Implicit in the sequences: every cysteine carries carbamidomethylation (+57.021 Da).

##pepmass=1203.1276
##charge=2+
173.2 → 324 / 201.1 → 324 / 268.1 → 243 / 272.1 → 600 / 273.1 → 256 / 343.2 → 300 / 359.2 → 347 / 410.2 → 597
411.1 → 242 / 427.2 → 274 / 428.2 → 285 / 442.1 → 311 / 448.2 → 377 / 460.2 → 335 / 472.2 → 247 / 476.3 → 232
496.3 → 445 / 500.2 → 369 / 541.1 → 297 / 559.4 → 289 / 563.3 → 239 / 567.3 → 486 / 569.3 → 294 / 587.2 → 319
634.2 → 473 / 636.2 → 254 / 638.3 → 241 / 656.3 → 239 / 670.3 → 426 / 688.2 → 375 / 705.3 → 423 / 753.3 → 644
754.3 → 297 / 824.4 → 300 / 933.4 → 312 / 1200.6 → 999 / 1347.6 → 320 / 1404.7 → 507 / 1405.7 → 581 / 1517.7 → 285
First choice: SIAVGMVETLGFPAVVEAADAMVK (confidence 98%)
Molecular formula: C107H177N25O33S2; Monoisotopic mass: 2404.2382 Da; Error: +1.0 ppm; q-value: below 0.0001; Protein match: Carboxysome shell protein CcmK (ccmK, Q10XY1); Residues: 2-25; Organism: Trichodesmium erythraeum; Neutral mass: 2404.241 Da; Order taken from the database: S1-I2, V4-G5, V7-T9, P13-V15, V16-E17, A21-K24
Fragment ions: 448.2 y4+ | 563.3 y5+ | 634.2 y6+ | 705.3 y7+ | 933.4 y9+ | 1200.6 y12+ | 1347.6 y13+ | 1404.7 y14+ | 1517.7 y15+ | 201.1 b2+ | 272.1 b3+ | 428.2 b5+ | 559.4 b6+ | 359.2 y3-H2O+ | 688.2 y7-NH3+ | 410.2 b5-H2O+ | 541.1 b6-H2O+ | 173.2 a2+ | 343.2 a4+

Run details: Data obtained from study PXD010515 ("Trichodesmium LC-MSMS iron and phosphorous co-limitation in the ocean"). This sample is of Trichodesmium erythraeum IMS101 origin. Sample details: strain: IMS101. Cleaved with trypsin. The measurements were made on Orbitrap Fusion. Fragments were measured at unit resolution, so match them within 0.5 m/z.